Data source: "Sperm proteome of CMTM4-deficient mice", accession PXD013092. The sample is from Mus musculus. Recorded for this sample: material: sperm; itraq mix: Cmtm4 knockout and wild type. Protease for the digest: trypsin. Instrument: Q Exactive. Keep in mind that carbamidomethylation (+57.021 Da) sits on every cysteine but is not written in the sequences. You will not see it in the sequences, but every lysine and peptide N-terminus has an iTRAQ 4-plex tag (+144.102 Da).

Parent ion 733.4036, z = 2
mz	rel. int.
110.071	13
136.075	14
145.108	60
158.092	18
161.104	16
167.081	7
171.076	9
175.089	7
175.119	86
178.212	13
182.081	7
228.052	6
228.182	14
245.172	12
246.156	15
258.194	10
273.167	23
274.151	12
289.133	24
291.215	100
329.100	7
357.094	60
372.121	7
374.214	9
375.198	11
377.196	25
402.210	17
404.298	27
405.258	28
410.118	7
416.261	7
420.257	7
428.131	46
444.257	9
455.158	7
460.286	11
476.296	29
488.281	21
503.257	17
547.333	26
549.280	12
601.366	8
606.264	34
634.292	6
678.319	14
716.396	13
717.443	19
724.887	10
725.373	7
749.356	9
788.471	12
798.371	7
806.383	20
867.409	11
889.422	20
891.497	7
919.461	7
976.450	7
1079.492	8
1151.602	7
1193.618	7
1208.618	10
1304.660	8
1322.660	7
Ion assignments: y1 = 291.215, y2 = 405.258, y3 = 476.296, y4 = 547.333, y6 = 717.443, y7 = 788.471, y10 = 1193.618, b1 = 273.167, b2 = 402.210, b3 = 549.280, b4 = 678.319, b5 = 749.356, b6 = 806.383, b7 = 919.461, a1 = 245.172, a2 = 374.214, precursor-NH3²⁺ = 724.887, whole tag = 145.108
Call: QEFEAGLAANK, probability 90%
Modifications: only the fixed ones
Elemental formula: C59[13C]6H104N16[15N]2O20
Calculated mass: 1464.7816 Da
Precursor mass error: +7.5 ppm
Explained intensity: 37%
Cleavages seen: 10 of 10
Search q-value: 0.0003
Protein: Cilia- and flagella-associated protein 53 (Cfap53, Q9D439)
Location: 471-481
Protein's organism: Mus musculus
Measured neutral mass: 1464.793 Da